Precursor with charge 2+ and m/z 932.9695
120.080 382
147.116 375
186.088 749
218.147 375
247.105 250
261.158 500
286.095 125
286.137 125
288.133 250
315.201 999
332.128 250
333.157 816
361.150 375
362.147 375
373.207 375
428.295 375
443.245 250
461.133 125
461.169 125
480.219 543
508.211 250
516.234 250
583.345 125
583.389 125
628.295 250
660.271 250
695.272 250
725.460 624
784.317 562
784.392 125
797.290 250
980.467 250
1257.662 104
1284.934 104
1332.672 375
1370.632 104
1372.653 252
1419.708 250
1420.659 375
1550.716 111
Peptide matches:
  ANFLSSEDFEPSLIPAK (confidence 99%)
PTMs: none; Molecular formula: C85H129N19O28; Error: -0.5 ppm; Intensity explained: 43%; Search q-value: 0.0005; Protein match: Calnexin homolog (LOC101500016, A0A1S2YEY2); Protein's organism: Cicer arietinum
Peak annotations: 147.116 [y1] | 218.147 [y2] | 315.201 [y3] | 428.295 [y4] | 725.460 [y7] | 1332.672 [y12] | 1419.708 [y13] | 186.088 [b2] | 333.157 [b3] | 1550.716 [b14] | 120.080 [imm. F]

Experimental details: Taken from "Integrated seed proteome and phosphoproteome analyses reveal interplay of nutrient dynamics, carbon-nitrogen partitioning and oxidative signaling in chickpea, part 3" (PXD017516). In terms of species, the sample is from Cicer arietinum. Recorded for this sample: material: seed; extract: TiO2 phosphopeptide enrichment. The sample was digested using trypsin. Data acquired on TripleTOF 6600.